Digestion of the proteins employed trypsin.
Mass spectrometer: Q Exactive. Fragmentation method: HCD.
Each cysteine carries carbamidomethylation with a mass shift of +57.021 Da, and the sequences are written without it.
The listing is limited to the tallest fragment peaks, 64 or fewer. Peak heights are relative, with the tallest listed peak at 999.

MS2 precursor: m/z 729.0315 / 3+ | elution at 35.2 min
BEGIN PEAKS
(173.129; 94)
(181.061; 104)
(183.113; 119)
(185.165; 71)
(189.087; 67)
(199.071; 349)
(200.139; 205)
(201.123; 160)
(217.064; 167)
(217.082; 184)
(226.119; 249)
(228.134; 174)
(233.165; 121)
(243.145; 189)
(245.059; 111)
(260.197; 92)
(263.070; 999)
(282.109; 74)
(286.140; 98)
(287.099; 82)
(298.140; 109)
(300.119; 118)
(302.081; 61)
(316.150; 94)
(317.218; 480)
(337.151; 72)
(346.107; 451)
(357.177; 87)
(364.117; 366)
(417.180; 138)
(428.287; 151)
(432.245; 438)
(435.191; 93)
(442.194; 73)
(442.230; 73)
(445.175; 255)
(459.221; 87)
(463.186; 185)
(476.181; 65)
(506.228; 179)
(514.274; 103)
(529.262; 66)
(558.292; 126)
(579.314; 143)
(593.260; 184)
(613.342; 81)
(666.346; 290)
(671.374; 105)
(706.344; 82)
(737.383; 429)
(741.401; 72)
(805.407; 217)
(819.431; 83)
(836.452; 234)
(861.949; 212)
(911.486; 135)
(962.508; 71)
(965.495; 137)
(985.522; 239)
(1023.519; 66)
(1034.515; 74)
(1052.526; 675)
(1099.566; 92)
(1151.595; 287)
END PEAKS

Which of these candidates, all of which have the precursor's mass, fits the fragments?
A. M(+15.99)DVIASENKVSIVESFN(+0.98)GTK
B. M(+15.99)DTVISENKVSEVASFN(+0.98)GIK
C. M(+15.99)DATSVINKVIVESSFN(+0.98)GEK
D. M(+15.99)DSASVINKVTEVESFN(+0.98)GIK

The peptide is M(+15.99)DTVISENKVSEVASFN(+0.98)GIK (B). Number of matched b and y ions: 1 for A, 16 for B, 2 for C and 7 for D.

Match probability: 99%
Marked peaks:
173.129  int. TV-CO
183.113  int. TV-H2O
189.087  int. DT-CO
199.071  b2-CH4SO
201.123  int. TV
217.082  int. DT
243.145  int. NK
245.059  b2-H2O
260.197  y2
263.070  b2
286.140  int. N(+0.98)GI
298.140  int. DTV-H2O
300.119  b3-CH4SO
316.150  int. DTV
317.218  y3
346.107  b3-H2O
364.117  b3
432.245  y4
435.191  a4
445.175  b4-H2O
459.221  int. SENK
463.186  b4
579.314  y5
666.346  y6
737.383  y7
805.407  y15(2+)
819.431  y8-NH3
836.452  y8
861.949  y16(2+)
911.486  y17(2+)
965.495  y9
1034.515  y10-H2O
1052.526  y10
1151.595  y11